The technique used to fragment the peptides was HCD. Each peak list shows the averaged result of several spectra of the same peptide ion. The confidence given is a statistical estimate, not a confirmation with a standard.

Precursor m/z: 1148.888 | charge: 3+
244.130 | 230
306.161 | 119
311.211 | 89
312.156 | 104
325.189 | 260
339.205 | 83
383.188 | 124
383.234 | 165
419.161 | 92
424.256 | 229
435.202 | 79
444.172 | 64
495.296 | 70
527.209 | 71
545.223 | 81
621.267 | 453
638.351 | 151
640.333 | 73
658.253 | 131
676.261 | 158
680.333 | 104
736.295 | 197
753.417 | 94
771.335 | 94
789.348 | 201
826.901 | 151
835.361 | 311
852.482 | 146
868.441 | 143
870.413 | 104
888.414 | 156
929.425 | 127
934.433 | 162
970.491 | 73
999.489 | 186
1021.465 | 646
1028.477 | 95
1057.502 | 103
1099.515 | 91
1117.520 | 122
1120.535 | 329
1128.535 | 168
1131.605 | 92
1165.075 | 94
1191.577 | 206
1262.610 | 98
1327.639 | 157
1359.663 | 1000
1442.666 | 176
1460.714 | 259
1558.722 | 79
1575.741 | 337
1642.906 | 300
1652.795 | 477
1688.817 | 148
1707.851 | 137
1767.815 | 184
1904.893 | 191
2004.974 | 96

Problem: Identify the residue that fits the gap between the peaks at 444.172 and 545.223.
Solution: The match is threonine (T): gap 101.051, residue mass 101.048.

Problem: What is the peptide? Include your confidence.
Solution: ADEQTMIVSAAPQVVSELDTPAAVSVVDGEEMR
Posterior probability: 0.99
Other candidates: none in contention

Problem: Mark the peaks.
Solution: y2+ at 306.161 | internal PQV at 325.189 | internal PAAV at 339.205 | internal PQVV at 424.256 | y3+ at 435.202 | b4+ at 444.172 | b5-H2O+ at 527.209 | b5+ at 545.223 | y5+ at 621.267 | internal PQVVSE at 640.333 | b6-H2O+ at 658.253 | b6+ at 676.261 | y13++ at 680.333 | y6+ at 736.295 | b7-H2O+ at 771.335 | b7+ at 789.348 | y7+ at 835.361 | b8-H2O+ at 870.413 | b8+ at 888.414 | y8+ at 934.433 | y9+ at 1021.465 | b10-H2O+ at 1028.477 | b11-H2O+ at 1099.515 | b11+ at 1117.520 | y10+ at 1120.535 | y11+ at 1191.577 | y12+ at 1262.610 | y13+ at 1359.663 | y14+ at 1460.714 | y15-NH3+ at 1558.722 | y15+ at 1575.741 | y16+ at 1688.817 | y18+ at 1904.893

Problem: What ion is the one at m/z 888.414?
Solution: That's b8+ at m/z 888.414, in other words the first 8 residues (ADEQTMIV), charge 1+.